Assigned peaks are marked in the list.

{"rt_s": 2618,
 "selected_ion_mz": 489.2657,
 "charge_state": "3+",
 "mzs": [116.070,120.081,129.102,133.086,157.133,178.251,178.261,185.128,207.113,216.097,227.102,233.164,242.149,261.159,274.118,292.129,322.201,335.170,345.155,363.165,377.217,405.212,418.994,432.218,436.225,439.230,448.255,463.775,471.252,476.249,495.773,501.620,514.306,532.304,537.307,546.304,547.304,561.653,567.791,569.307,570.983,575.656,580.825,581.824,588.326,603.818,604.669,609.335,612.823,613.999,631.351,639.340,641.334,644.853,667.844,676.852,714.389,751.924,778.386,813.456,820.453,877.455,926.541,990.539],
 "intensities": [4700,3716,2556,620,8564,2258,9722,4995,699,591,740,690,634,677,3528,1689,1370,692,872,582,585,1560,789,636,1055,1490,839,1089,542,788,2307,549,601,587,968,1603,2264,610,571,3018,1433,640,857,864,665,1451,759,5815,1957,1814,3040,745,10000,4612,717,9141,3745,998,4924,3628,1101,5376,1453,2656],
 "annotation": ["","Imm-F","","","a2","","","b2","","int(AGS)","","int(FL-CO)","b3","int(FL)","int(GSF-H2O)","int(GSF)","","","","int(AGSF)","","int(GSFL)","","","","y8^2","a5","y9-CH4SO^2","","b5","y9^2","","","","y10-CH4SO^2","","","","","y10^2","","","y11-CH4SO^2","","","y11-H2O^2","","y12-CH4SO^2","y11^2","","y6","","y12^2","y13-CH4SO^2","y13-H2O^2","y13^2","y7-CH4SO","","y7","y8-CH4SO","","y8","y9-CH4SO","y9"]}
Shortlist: {"LAGSFLVM[+15.9949]GRKVDG": "99%"}
PTMs: oxidation on M8
Elemental formula: C64H108N18O19S
Matched intensity: 69%
Bonds covered: 8 of 13
From protein: Secreted frizzled-related protein 5 (SFRP5, Q5T4F7)
Precursor neutral mass: 1464.775 Da
Order taken from the database: G9-G14

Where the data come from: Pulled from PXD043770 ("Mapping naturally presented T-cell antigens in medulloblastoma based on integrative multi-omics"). Sample from Homo sapiens. The sample: material: brain tumor tissue; clinical group: medulloblastoma; extract: HLA class II immunoprecipitation (Tü39 and L243). The spectra come from peptides that were not subjected to protease digestion. How were the spectra acquired? On Orbitrap Fusion Lumos, using HCD.